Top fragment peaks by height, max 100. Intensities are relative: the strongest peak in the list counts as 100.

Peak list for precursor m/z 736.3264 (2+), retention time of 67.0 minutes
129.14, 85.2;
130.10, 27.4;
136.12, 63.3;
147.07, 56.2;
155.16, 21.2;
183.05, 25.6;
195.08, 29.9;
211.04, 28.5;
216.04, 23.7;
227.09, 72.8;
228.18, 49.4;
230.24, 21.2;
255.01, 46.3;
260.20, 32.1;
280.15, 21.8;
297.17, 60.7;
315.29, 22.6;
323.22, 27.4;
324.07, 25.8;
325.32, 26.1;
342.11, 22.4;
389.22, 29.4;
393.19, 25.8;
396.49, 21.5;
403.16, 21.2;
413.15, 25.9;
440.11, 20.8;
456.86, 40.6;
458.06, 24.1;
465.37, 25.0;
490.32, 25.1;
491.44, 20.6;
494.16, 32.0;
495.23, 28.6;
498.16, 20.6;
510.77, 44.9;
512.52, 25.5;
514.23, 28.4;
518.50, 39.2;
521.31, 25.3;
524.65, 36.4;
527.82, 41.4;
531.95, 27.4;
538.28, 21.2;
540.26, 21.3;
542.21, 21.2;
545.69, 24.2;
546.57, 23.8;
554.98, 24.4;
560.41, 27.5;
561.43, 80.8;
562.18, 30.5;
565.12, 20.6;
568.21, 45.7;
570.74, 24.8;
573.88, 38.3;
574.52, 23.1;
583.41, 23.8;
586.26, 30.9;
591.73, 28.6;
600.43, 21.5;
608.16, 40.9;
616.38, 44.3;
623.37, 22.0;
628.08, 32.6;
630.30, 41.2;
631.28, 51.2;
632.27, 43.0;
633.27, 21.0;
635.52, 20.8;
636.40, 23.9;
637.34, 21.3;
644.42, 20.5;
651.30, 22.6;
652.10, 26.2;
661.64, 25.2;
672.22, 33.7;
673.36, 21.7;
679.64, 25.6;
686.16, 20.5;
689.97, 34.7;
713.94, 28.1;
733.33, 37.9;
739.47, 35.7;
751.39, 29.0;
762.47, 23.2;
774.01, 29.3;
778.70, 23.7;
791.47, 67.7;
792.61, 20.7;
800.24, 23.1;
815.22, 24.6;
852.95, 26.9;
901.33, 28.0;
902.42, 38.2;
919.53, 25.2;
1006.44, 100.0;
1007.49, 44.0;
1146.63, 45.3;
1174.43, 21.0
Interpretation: INS(ph)ASQTEGDELK
Chance of being right: 0.85
Alternatives: INSAS(ph)QTEGDELK [0.15]
Mods: phosphorylation on S3 | Calculated mass: 1470.6239 Da | Mass error: +9.7 ppm | Explained intensity: 24% | Bonds covered: 7 of 12
Fragment ions, taking the likeliest candidate: 129.14 y1-H2O; 147.07 y1; 211.04 b2-NH3; 260.20 y2; 297.17 b3-H3PO4; 389.22 y3; 396.49 y7++; 561.43 y5; 573.88 y11-H3PO4++; 583.41 b6-H3PO4; 791.47 y7; 792.61 y7 M+1; 919.53 y8; 1006.44 y9; 1007.49 y9 M+1; 1146.63 y11-H3PO4

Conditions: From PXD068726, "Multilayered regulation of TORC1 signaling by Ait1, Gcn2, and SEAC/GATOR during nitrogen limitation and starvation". Derived from Saccharomyces cerevisiae. The protein sample was treated with trypsin for digestion. Which instrument? Orbitrap Fusion Lumos. Fragment masses are of low resolution, good to about 0.5 m/z.